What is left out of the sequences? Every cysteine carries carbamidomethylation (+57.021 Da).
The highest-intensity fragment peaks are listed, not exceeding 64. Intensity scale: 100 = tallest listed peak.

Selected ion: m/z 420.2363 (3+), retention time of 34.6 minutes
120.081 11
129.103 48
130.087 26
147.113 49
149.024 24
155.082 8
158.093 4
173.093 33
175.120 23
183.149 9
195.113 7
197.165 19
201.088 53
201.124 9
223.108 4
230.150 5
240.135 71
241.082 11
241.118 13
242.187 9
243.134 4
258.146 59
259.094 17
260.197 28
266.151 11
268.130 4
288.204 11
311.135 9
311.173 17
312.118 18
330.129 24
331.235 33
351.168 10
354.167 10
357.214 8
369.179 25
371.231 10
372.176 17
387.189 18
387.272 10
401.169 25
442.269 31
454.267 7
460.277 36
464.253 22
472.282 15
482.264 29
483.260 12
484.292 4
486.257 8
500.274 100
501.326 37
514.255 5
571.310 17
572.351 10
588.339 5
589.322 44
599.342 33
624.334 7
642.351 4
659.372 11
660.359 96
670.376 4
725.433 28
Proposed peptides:
  KEELVAEQ(deam)ALK (50%)
  KEELVAEQ(deam)AIK (50%)
Leucine and isoleucine cannot be told apart here.
Neutral mass: 1257.687 Da
Matched peaks for the first candidate: 147.113 [y1] | 260.197 [y2] | 331.235 [y3] | 460.277 [y4] | 589.322 [y5] | 660.359 [y6] | 258.146 [b2] | 387.189 [b3] | 500.274 [b4] | 599.342 [b5] | 670.376 [b6] | 129.103 [y1-H2O] | 130.087 [y1-NH3] | 242.187 [y2-H2O] | 442.269 [y4-H2O] | 571.310 [y5-H2O] | 642.351 [y6-H2O] | 240.135 [b2-H2O] | 241.118 [b2-NH3] | 369.179 [b3-H2O] | 482.264 [b4-H2O] | 230.150 [a2] | 173.093 [int(AE-CO)] | 201.088 [int(AE)] | 241.082 [int(EE-H2O)] | 243.134 [int(EL)] | 259.094 [int(EE)] | 312.118 [int(AEQ(deam)-H2O)] | 330.129 [int(AEQ(deam))] | 354.167 [int(EEL-H2O)] | 372.176 [int(EEL)] | 401.169 [int(AEQ(deam)A)]

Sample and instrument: This one is from Homo sapiens. The enzyme used for digestion was trypsin. Method used for fragmentation: HCD.